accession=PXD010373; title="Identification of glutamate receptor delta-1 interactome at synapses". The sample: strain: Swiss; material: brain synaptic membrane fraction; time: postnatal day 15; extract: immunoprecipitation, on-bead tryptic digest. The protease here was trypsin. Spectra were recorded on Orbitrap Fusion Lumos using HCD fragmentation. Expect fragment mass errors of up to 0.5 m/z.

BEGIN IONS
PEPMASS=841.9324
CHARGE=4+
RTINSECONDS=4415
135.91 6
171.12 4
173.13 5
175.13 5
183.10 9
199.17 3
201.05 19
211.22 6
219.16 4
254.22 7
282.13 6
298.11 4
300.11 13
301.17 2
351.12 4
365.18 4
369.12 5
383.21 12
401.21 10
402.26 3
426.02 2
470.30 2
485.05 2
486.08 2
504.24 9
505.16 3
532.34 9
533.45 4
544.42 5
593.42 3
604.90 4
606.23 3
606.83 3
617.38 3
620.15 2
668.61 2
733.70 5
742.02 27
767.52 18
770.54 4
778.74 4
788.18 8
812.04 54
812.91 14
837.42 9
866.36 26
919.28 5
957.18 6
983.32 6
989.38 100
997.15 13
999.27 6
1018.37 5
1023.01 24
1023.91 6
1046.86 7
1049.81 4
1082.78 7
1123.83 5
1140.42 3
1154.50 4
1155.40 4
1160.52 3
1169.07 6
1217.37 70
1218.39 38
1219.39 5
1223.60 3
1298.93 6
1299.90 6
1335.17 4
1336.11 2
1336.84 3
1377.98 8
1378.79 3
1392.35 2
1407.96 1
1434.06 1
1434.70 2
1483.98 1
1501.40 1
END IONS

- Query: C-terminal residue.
  Arginine (R)

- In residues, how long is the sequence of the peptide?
  It has 31 residues.

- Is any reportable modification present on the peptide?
  None.

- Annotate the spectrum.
  175.13 (y1) | 544.42 (y4) | 1082.78 (y19²⁺) | 1217.37 (y22²⁺) | 812.04 (y22³⁺) | 866.36 (y23³⁺) | 201.05 (b2) | 300.11 (b3) | 401.21 (b4) | 183.10 (b2-H2O) | 282.13 (b3-H2O) | 383.21 (b4-H2O) | 173.13 (a2) | 837.42 (precursor-H2O⁴⁺) | 402.26 (b4 iso1)

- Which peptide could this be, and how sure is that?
  EAVTPLSAYPGDESVASHFALVTAYEDIKKR, almost certain

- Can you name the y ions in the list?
  y1, y4, y19, y22 and y23.

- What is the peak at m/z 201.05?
  You are looking at b2 at m/z 201.05, which corresponds to the first 2 residues (EA), charge 1+.